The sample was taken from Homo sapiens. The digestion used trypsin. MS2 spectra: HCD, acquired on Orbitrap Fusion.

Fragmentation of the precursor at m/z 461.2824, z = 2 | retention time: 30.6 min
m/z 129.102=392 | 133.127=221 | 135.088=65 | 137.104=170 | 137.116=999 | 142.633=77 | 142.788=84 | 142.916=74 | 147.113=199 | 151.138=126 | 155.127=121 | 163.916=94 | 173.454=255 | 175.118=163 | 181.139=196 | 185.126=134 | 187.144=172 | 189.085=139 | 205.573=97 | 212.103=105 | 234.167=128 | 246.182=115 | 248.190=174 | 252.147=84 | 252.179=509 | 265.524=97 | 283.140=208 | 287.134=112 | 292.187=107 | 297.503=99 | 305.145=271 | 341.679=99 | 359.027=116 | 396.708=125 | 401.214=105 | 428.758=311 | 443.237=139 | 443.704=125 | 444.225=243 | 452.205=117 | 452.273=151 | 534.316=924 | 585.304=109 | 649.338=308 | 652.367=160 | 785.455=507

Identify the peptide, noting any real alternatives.
K[+8.0142]K[+8.0142]DPNAPK[+8.0142] - secure, 99%

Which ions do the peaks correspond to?
137.12  y1-H2O
534.32  y5
252.18  y2
785.46  y7
649.34  y6
283.14  PNA internal
652.37  b6-H2O
452.27  prec-H2O²⁺
234.17  y2-H2O
155.13  y1

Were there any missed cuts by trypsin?
None present.